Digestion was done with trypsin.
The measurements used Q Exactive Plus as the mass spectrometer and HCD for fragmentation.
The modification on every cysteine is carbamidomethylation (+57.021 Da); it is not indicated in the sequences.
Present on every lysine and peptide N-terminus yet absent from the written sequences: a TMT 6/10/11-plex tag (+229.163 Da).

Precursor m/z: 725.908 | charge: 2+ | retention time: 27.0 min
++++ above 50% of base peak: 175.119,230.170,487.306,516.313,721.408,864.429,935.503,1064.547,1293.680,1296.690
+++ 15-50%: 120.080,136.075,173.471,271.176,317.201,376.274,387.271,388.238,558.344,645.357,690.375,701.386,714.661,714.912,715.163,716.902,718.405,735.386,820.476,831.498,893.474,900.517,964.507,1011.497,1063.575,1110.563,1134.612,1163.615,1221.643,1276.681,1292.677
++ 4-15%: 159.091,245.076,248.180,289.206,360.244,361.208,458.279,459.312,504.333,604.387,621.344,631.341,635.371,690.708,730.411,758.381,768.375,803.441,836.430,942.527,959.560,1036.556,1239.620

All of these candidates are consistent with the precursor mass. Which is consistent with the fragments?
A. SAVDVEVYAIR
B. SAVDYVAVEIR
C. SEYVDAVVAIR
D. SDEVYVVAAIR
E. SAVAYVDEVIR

Candidate E: SAVAYVDEVIR.

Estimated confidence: confident, 99%
What each peak is:
| m/z | ion |
|---|---|
| 175.119 | y1 |
| 387.271 | y3 |
| 516.313 | y4 |
| 631.341 | y5 |
| 730.411 | y6 |
| 893.474 | y7 |
| 964.507 | y8 |
| 1063.575 | y9 |
| 1134.612 | y10 |
| 317.201 | b1 |
| 388.238 | b2 |
| 487.306 | b3 |
| 558.344 | b4 |
| 721.408 | b5 |
| 820.476 | b6 |
| 935.503 | b7 |
| 1064.547 | b8 |
| 1163.615 | b9 |
| 271.176 | y2-17 |
| 289.206 | a1 |
| 360.244 | a2 |
| 459.312 | a3 |
| 1036.556 | a8 |
| 716.902 | parent-18^2 |
| 245.076 | internal DE |
| 136.075 | immonium Y |
| 230.170 | tag ion |